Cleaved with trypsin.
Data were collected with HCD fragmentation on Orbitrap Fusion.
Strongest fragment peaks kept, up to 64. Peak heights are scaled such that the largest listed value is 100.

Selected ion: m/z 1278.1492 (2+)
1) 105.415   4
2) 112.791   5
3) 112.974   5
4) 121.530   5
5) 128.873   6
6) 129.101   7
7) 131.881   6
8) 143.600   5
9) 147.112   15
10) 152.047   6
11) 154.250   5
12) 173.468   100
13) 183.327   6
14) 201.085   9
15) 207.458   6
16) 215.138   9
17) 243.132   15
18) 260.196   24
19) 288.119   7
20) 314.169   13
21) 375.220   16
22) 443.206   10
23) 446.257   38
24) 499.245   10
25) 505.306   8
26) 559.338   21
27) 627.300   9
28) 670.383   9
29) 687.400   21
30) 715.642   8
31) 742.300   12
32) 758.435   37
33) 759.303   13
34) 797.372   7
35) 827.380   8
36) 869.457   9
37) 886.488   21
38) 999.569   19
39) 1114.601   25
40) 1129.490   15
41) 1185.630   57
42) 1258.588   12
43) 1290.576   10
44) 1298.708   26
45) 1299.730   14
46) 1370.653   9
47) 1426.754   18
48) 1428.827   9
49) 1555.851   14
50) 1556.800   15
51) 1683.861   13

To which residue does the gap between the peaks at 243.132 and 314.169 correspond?
That is a gap of 71.037, so it matches alanine (A) (residue mass 71.037).

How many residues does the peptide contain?
It contains 23 residues.

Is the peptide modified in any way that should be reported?
Modifications to report: none.

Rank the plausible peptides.
LEAESNDLQEQIADLQAQIADLK
Confidence in the match: 99%

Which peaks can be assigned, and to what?
y1 +K 147.112
y2 +L 260.196
y3 +D 375.220
y4 +A 446.257
y5 +I 559.338
y6 +Q 687.400
y7 +A 758.435
y8 +Q 886.488
y9 +L 999.569
y10 +D 1114.601
y11 +A 1185.630
y12 +I 1298.708
y13 +Q 1426.754
y14 +E 1555.851
y15 +Q 1683.861
b2 +LE 243.132
b3 +A 314.169
b4 +E 443.206
b7 +SND 759.303
b10 +LQE 1129.490
b12 +QI 1370.653
y1-H2O 129.101
y6-NH3 670.383
y8-NH3 869.457
a2 215.138
internal-EA 201.085
internal-LQEQ 499.245